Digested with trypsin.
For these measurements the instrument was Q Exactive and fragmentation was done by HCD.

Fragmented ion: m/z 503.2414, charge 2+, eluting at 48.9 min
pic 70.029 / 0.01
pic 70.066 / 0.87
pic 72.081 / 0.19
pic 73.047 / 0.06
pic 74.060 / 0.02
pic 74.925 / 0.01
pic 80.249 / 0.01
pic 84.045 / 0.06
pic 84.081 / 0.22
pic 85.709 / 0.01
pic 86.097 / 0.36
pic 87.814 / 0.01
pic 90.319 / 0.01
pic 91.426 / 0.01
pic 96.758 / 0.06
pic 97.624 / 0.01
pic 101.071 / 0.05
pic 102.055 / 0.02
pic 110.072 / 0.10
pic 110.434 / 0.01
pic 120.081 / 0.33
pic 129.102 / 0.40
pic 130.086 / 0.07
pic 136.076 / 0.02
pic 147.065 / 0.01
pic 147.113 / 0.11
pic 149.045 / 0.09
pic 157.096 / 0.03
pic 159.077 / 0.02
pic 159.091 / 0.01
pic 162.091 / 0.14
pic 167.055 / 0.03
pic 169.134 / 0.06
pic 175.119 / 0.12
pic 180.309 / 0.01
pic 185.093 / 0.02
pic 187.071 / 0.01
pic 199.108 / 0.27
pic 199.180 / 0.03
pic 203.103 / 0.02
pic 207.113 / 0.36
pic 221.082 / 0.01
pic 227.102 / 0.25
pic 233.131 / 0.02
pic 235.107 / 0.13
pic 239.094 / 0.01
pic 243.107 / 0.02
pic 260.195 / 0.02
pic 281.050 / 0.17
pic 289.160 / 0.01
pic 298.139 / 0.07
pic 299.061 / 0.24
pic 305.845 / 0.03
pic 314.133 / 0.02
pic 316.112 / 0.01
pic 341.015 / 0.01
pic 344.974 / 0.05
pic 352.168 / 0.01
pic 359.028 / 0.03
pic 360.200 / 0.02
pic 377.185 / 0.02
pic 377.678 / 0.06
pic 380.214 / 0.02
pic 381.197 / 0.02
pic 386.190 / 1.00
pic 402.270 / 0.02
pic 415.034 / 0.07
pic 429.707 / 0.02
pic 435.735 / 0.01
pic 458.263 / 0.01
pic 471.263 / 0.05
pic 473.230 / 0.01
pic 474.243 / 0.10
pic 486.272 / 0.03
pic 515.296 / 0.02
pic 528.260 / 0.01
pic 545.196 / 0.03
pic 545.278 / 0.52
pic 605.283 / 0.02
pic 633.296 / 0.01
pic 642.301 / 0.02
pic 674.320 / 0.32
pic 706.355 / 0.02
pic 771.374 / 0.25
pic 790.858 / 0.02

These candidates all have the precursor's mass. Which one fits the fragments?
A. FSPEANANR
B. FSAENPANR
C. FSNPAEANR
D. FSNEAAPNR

Answer: A (FSPEANANR). The counts of b and y ions that match are 10 for A, 7 for B, 7 for C and 6 for D.

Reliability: 99%
What each peak is: 70.066: Imm-P; 84.045: Imm-E-H2O; 102.055: Imm-E; 120.081: Imm-F; 157.096: internal SP-CO; 175.119: y1; 185.093: internal SP; 199.108: internal PE-CO; 207.113: a2; 227.102: internal PE; 235.107: b2; 289.160: y2; 298.139: internal PEA; 314.133: internal SPE; 360.200: y3; 377.185: y7-H2O²⁺; 377.678: y7-NH3²⁺; 386.190: y7²⁺; 429.707: y8²⁺; 474.243: y4; 545.278: y5; 674.320: y6; 771.374: y7